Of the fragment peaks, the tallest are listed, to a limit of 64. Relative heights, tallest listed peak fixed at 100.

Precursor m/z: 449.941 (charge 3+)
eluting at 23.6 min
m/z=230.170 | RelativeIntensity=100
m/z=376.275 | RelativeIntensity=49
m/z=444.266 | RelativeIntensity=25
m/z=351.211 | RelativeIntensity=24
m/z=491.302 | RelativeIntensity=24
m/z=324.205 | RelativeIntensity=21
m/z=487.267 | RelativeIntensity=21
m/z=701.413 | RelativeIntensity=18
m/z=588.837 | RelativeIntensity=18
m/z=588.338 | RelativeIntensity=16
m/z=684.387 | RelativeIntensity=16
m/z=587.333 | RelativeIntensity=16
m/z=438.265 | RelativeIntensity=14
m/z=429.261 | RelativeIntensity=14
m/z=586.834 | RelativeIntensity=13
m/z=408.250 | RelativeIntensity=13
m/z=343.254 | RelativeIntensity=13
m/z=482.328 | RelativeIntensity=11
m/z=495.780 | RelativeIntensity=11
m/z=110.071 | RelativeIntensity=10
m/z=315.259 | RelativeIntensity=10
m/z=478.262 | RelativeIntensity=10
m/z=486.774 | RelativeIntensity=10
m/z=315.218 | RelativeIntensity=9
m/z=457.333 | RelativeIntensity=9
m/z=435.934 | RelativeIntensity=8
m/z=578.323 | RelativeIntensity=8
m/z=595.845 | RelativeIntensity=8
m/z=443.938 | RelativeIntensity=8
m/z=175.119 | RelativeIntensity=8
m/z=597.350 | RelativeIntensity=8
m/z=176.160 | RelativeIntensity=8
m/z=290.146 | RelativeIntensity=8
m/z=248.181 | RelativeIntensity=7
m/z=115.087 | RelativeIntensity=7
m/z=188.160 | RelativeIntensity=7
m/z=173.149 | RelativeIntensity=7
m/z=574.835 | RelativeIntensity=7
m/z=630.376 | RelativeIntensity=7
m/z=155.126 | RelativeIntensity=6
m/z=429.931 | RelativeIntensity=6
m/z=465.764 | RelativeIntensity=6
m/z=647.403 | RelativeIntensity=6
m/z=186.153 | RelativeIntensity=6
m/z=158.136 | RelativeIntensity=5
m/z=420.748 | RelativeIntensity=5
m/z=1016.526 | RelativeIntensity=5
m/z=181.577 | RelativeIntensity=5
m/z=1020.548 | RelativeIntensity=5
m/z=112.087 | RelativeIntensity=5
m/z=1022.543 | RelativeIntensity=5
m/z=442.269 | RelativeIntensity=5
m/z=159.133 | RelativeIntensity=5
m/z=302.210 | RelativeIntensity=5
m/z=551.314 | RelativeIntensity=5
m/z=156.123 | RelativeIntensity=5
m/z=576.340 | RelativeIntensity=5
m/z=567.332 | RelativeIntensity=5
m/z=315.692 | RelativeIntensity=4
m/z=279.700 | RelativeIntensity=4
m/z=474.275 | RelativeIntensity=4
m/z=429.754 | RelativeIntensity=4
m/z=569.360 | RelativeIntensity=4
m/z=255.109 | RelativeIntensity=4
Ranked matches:
1) [TMT6plex]-IRSDRDK[TMT6plex] [0.98]
Chemical formula: C51[13C]8H104N16[15N]2O17; Calculated mass: 1346.8036 Da; Matched intensity: 54%; Backbone bonds with an ion: 4 of 6; Protein: Cadherin-2 (Cdh2, P15116); Organism: Mus musculus; Observed mass: 1346.801 Da; Residues the ladder does not order: R2-D4
Peak labels:
m/z=230.170 | RelativeIntensity=100 | label=whole tag
m/z=376.275 | RelativeIntensity=49 | label=y1
m/z=444.266 | RelativeIntensity=25 | label=parent-NH3 3+
m/z=351.211 | RelativeIntensity=24 | label=b4 2+
m/z=491.302 | RelativeIntensity=24 | label=y2
m/z=324.205 | RelativeIntensity=21 | label=y3 2+
m/z=487.267 | RelativeIntensity=21 | label=?
m/z=701.413 | RelativeIntensity=18 | label=b4
m/z=588.837 | RelativeIntensity=18 | label=?
m/z=588.338 | RelativeIntensity=16 | label=?
m/z=684.387 | RelativeIntensity=16 | label=b4-NH3
m/z=587.333 | RelativeIntensity=16 | label=?
m/z=438.265 | RelativeIntensity=14 | label=?
m/z=429.261 | RelativeIntensity=14 | label=b5 2+
m/z=586.834 | RelativeIntensity=13 | label=?
m/z=408.250 | RelativeIntensity=13 | label=?
m/z=343.254 | RelativeIntensity=13 | label=b1
m/z=482.328 | RelativeIntensity=11 | label=b2-NH3
m/z=495.780 | RelativeIntensity=11 | label=?
m/z=110.071 | RelativeIntensity=10 | label=?
m/z=315.259 | RelativeIntensity=10 | label=a1
m/z=478.262 | RelativeIntensity=10 | label=b6-NH3 2+
m/z=486.774 | RelativeIntensity=10 | label=b6 2+
m/z=315.218 | RelativeIntensity=9 | label=?
m/z=457.333 | RelativeIntensity=9 | label=?
m/z=435.934 | RelativeIntensity=8 | label=?
m/z=578.323 | RelativeIntensity=8 | label=?
m/z=595.845 | RelativeIntensity=8 | label=?
m/z=443.938 | RelativeIntensity=8 | label=parent-H2O 3+
m/z=175.119 | RelativeIntensity=8 | label=?
m/z=597.350 | RelativeIntensity=8 | label=?
m/z=176.160 | RelativeIntensity=8 | label=?
m/z=290.146 | RelativeIntensity=8 | label=?
m/z=248.181 | RelativeIntensity=7 | label=?
m/z=115.087 | RelativeIntensity=7 | label=?
m/z=188.160 | RelativeIntensity=7 | label=?
m/z=173.149 | RelativeIntensity=7 | label=?
m/z=574.835 | RelativeIntensity=7 | label=?
m/z=630.376 | RelativeIntensity=7 | label=y3-NH3
m/z=155.126 | RelativeIntensity=6 | label=?
m/z=429.931 | RelativeIntensity=6 | label=?
m/z=465.764 | RelativeIntensity=6 | label=?
m/z=647.403 | RelativeIntensity=6 | label=y3
m/z=186.153 | RelativeIntensity=6 | label=?
m/z=158.136 | RelativeIntensity=5 | label=?
m/z=420.748 | RelativeIntensity=5 | label=b5-NH3 2+
m/z=1016.526 | RelativeIntensity=5 | label=?
m/z=181.577 | RelativeIntensity=5 | label=?
m/z=1020.548 | RelativeIntensity=5 | label=?
m/z=112.087 | RelativeIntensity=5 | label=Imm-R-NH3
m/z=1022.543 | RelativeIntensity=5 | label=?
m/z=442.269 | RelativeIntensity=5 | label=?
m/z=159.133 | RelativeIntensity=5 | label=?
m/z=302.210 | RelativeIntensity=5 | label=?
m/z=551.314 | RelativeIntensity=5 | label=?
m/z=156.123 | RelativeIntensity=5 | label=?
m/z=576.340 | RelativeIntensity=5 | label=?
m/z=567.332 | RelativeIntensity=5 | label=?
m/z=315.692 | RelativeIntensity=4 | label=y3-NH3 2+
m/z=279.700 | RelativeIntensity=4 | label=?
m/z=474.275 | RelativeIntensity=4 | label=y2-NH3
m/z=429.754 | RelativeIntensity=4 | label=?
m/z=569.360 | RelativeIntensity=4 | label=b3-NH3
m/z=255.109 | RelativeIntensity=4 | label=?

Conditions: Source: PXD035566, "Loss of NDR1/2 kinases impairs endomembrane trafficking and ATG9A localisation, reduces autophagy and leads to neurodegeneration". The sample was obtained from Mus musculus. Sample details: strain: C57BL/6J background; material: hippocampus; time: postnatal day 20; extract: total proteome (phospho-enrichment flow-through), high-pH reversed-phase fraction; tmt mix: 5 control and 5 Ndr1/2 double knockout hippocampi; fraction: high-pH fraction 4. Digestion enzyme: trypsin. Instrument: Orbitrap Eclipse (fragmentation by HCD).